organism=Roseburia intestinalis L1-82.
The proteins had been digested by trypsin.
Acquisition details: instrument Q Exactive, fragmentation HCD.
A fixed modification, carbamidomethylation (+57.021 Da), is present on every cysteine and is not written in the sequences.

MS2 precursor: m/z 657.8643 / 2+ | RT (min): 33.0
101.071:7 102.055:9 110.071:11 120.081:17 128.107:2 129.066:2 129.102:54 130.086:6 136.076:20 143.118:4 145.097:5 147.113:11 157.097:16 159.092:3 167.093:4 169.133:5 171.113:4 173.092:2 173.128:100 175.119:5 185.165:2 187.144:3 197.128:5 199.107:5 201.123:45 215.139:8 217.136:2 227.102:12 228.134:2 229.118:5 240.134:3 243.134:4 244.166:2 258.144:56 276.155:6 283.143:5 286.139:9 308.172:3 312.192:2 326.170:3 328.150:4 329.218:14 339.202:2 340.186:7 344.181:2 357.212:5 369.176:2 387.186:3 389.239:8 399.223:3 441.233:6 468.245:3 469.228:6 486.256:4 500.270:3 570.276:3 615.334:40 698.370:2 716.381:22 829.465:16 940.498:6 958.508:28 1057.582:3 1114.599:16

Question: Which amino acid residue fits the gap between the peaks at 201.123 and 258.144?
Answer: A difference of 57.021 is observed; it matches glycine (G), residue mass 57.021.

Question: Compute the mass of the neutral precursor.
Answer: By the relation M = (m/z − 1.00728) × 2, M is 1313.714 Da.

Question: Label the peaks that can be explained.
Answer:
147.113 → y1 +K
276.155 → y2 +E
389.239 → y3 +I
615.334 → y5 +PE
716.381 → y6 +T
829.465 → y7 +I
958.508 → y8 +E
1057.582 → y9 +V
1114.599 → y10 +G
201.123 → b2 +SL
258.144 → b3 +G
357.212 → b4 +V
486.256 → b5 +E
129.102 → y1-H2O
130.086 → y1-NH3
500.270 → y4-H2O
698.370 → y6-H2O
940.498 → y8-H2O
240.134 → b3-H2O
339.202 → b4-H2O
468.245 → b5-H2O
173.128 → a2
329.218 → a4
143.118 → int. LG-CO
157.097 → int. GV
171.113 → int. LG
187.144 → int. IT-CO
197.128 → int. IT-H2O
199.107 → int. TP
215.139 → int. IT
227.102 → int. PE
229.118 → int. VE
243.134 → int. EI
286.139 → int. GVE
312.192 → int. ITP
326.170 → int. EIT-H2O
328.150 → int. TPE
340.186 → int. PEI
344.181 → int. EIT
399.223 → int. LGVE
441.233 → int. EITP
469.228 → int. PEIE
102.055 → immonium E

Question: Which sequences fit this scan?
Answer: SLGVEITPEIEK, probability 99%

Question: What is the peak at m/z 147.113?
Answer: m/z 147.113 corresponds to y1, i.e. the last residue (K), charge 1+.

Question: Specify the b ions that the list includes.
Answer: b2, b3, b4 and b5.

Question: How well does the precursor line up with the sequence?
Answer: From the calculated m/z, 657.8612, an error of +4.7 ppm follows.

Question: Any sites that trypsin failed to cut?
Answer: The peptide contains none.